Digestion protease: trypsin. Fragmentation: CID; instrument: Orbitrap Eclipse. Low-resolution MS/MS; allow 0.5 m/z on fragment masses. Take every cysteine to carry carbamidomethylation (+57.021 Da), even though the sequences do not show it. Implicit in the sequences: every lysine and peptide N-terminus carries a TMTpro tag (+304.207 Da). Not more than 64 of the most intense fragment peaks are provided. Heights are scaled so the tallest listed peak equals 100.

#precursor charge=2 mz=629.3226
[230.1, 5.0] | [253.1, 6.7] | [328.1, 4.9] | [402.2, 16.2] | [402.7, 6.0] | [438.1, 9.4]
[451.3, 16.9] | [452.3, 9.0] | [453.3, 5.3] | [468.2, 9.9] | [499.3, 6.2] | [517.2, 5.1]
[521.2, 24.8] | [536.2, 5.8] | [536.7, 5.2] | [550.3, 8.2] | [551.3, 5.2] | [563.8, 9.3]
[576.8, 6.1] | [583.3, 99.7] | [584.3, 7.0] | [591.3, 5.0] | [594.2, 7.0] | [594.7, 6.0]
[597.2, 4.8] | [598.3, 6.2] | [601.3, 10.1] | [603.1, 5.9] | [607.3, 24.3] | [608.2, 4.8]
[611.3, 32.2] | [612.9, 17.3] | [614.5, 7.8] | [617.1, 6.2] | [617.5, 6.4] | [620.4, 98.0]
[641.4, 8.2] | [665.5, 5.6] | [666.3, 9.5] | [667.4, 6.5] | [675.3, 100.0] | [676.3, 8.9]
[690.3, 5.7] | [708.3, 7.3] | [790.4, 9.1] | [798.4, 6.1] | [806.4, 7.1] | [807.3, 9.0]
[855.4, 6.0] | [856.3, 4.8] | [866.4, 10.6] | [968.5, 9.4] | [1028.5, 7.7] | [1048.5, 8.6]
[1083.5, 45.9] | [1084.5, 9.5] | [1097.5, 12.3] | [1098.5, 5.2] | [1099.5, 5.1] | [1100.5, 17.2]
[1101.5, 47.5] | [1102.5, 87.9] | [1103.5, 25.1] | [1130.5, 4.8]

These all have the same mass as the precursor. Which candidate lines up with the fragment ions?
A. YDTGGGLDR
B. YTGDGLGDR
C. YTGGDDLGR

A, which is YDTGGGLDR.

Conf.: firm, 99%
Labelled peaks: y5 at 517.2; y7 at 675.3; y8 at 790.4; b1 at 468.2; b2 at 583.3; b5 at 798.4; b6 at 855.4; b7 at 968.5; b8 at 1083.5; y5-H2O at 499.3; b3-H2O at 666.3; parent-H2O(2+) at 620.4; b2 iso1 at 584.3; y7 iso1 at 676.3; b8 iso1 at 1084.5